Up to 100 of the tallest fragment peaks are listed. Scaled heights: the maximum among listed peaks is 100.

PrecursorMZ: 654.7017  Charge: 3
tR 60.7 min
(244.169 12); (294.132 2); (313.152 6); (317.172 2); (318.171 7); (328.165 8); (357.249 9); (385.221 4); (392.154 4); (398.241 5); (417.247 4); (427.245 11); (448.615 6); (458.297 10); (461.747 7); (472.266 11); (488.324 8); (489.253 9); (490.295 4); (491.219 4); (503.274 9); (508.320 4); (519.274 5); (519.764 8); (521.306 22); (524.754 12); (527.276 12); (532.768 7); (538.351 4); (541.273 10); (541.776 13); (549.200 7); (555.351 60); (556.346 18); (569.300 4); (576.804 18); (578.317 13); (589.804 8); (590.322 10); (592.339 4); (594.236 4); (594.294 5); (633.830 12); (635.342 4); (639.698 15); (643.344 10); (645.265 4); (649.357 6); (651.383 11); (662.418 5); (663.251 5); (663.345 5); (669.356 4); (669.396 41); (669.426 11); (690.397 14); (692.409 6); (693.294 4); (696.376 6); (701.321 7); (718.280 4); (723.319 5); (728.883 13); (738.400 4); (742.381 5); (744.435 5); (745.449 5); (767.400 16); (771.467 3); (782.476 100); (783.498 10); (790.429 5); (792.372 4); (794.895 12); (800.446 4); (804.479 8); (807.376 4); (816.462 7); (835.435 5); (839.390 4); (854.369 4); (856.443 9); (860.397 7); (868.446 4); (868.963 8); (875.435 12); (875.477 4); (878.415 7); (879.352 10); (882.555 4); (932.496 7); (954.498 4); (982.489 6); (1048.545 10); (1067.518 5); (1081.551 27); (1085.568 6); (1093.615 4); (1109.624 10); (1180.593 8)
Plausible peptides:
* VKFLW[+15.9949]YNNVINPTLPK, 90%
Molecular formula: C95H144N22O23 | Calculated mass: 1961.0775 Da | Precursor mass error: +3.0 ppm | Intensity explained: 39% | Backbone bonds with an ion: 10 of 15 | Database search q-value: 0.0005
Fragment assignments:
244.17 → y2
313.15 → internal NPT
357.25 → y3
392.15 → internal YNN
458.30 → y4
488.32 → b4
532.77 → b8-NH3 2+
541.27 → b8 2+
541.78 → b8 2+ M+1
555.35 → y5
651.38 → y6-H2O
669.40 → y6
690.40 → b5
728.88 → y12-H2O 2+
782.48 → y7
835.44 → b6-H2O
1081.55 → b8
1109.62 → y10
1180.59 → b9

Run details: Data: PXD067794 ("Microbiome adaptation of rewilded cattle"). Sample: Bos taurus. The enzyme used for digestion was trypsin. Note that the instrument was timsTOF Pro.